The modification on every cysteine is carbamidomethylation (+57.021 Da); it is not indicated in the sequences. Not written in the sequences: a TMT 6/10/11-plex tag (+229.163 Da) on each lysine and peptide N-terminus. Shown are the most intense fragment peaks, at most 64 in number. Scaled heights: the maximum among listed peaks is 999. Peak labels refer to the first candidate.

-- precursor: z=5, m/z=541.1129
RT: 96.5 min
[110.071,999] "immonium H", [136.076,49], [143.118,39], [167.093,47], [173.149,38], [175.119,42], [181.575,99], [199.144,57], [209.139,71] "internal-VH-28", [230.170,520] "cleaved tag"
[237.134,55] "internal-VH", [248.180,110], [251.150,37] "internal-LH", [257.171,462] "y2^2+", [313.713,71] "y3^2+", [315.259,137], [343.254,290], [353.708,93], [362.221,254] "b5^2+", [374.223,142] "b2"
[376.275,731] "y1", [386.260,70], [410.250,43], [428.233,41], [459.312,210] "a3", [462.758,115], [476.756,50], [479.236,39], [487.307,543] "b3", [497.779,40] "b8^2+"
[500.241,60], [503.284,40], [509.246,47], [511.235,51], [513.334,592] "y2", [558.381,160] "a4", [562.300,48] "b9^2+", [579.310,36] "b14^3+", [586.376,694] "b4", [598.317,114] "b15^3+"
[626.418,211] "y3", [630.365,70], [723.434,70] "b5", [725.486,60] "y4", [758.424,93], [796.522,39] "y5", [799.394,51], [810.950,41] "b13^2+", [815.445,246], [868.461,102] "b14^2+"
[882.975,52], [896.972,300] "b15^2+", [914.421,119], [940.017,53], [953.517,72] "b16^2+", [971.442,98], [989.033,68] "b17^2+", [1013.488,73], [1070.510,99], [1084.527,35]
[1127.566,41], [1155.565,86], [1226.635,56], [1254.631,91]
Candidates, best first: {"SGLVHVGDELREVN[Deamidated]GIAVLHK": "98%"}
Formula: C114[13C]8H203N31[15N]2O35
Explained intensity: 71%
Bonds covered: 14 of 20
Protein match: MAGUK p55 subfamily member 3 (Mpp3, O88910)
Position in protein: 174-194
Protein's organism: Mus musculus
Measured neutral mass: 2700.528 Da

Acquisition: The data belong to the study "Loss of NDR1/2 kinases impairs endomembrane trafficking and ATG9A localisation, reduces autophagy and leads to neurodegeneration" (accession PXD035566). The sample under study is from Mus musculus. The sample: strain: C57BL/6J background; material: hippocampus; time: postnatal day 20; extract: total proteome (phospho-enrichment flow-through), high-pH reversed-phase fraction; tmt mix: 5 control and 5 Ndr1/2 double knockout hippocampi; fraction: high-pH fraction 4. The digest was prepared with trypsin. Fragmentation was carried out by HCD, with Orbitrap Eclipse as the instrument.